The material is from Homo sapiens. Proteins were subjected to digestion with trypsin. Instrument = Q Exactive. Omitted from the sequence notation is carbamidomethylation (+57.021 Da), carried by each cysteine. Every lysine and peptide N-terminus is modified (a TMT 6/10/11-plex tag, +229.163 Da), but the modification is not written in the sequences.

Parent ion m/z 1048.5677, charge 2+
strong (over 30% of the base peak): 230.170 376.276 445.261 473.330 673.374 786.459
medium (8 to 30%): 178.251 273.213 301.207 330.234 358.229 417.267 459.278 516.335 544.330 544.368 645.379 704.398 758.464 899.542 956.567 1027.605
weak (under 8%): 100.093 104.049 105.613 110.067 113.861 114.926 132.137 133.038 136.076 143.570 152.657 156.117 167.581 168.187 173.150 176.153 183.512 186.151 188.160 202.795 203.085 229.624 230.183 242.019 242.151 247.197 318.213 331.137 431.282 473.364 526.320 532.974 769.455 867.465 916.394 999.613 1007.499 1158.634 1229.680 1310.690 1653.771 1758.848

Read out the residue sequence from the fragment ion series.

A neutral mass of 2095.121 Da follows from the precursor at m/z 1048.5677 with charge 2+.

y-ion ladder, read starting at the C-terminus, from H2O plus a proton (19.018):
y1 376.276: +357.258 = K(+229.16)
y2 473.330: +97.054 = P
y3 544.368: +71.038 = A
y4 704.398: +160.030 = C(+57.02)
y5 867.465: +163.067 = Y
y ion 1310.690: +443.225 = a gap, left open
Between the last y ion and the whole peptide (MH+): 785.44 = a gap, left open

b series read N-terminus first; origin at a proton (1.007):
b1 301.207: +300.200 = A with the terminal +229.16
b2 358.229: +57.022 = G
b3 445.261: +87.032 = S
b4 544.330: +99.069 = V
b5 673.374: +129.044 = E
b6 786.459: +113.085 = L/I
b7 899.542: +113.083 = L/I
b8 956.567: +57.025 = G
b9 1027.605: +71.038 = A
b10 1158.634: +131.029 = M
b11 1229.680: +71.046 = A

We match the spectrum to AGSVELLGAMAYCAPK, calculated mass 2095.121 Da. Caveat: nothing in these steps tells L from I.

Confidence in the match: near certain
Fragment matches: 136.076 imm Y; 203.085 internal AM; 230.170 cleaved tag; 242.151 internal LGA; 273.213 a1; 301.207 b1; 330.234 a2; 358.229 b2; 376.276 y1; 417.267 a3; 445.261 b3; 473.330 y2; 516.335 a4; 526.320 b4-H2O; 544.330 b4; 544.368 y3; 645.379 a5; 673.374 b5; 704.398 y4; 758.464 a6; 786.459 b6; 867.465 y5; 899.542 b7; 956.567 b8; 999.613 a9; 1027.605 b9; 1158.634 b10; 1229.680 b11; 1310.690 y10